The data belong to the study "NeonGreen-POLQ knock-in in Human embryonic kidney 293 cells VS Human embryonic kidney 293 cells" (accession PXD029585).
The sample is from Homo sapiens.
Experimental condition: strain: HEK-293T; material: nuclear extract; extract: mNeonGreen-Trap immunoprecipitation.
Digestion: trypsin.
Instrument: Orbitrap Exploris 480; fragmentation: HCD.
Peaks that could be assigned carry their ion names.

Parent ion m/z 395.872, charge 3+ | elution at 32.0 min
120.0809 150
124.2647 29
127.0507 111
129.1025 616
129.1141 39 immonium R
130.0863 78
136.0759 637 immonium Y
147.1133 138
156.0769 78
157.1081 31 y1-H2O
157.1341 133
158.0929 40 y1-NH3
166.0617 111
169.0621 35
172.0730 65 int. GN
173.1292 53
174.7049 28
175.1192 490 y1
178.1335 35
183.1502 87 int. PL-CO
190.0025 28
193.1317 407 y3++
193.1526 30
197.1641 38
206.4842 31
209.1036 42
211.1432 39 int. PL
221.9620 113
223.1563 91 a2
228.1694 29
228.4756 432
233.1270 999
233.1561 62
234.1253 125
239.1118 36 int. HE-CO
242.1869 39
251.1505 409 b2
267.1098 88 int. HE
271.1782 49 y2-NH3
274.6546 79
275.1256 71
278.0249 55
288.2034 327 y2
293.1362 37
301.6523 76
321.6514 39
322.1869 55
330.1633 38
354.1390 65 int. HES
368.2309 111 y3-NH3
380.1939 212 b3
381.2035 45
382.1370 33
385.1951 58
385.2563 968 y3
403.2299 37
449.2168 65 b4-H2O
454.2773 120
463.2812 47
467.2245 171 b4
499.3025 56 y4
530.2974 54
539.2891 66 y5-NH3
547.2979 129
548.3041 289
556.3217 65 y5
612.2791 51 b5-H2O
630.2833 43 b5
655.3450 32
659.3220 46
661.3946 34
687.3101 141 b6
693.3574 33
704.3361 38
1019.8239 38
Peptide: LHESYGNPLR 0.99
Modifications: none | Theoretical neutral mass: 1184.5938 Da | Matched intensity: 49% | Backbone bonds with an ion: 8 of 9 | Protein match: YEATS domain-containing protein 4 (YEATS4, O95619) | Position in protein: 70-79 | Organism: Homo sapiens | Order not fixed by the main ion series: L1-H2